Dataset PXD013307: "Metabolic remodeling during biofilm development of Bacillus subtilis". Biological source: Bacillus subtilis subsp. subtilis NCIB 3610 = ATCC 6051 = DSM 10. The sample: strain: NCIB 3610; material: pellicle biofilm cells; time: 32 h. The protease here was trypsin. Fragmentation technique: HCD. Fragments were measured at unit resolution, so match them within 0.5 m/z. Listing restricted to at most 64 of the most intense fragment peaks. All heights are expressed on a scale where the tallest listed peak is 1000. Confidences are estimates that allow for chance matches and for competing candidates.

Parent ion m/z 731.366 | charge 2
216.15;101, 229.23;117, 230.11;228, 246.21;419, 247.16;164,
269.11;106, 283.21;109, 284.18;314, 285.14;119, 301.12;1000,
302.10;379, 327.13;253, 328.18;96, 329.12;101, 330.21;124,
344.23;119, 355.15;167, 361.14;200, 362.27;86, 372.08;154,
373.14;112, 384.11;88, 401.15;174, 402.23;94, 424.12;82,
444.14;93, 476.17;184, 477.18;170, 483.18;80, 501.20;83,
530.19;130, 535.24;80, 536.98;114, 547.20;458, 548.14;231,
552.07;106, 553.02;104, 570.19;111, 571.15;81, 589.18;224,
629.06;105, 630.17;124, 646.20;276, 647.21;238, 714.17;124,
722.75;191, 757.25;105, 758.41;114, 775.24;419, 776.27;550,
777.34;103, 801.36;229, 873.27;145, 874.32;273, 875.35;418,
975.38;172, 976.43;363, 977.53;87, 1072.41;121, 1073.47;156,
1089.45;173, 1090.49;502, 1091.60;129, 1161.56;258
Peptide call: GYFHRPDLTAER
Assignment confidence: 60%
Alternatives: nothing close
Measured neutral mass: 1460.717 Da
Identified fragments: y4 476.17, y5 589.18, y7 801.36, y7^2 401.15, b6 758.41, b7 873.27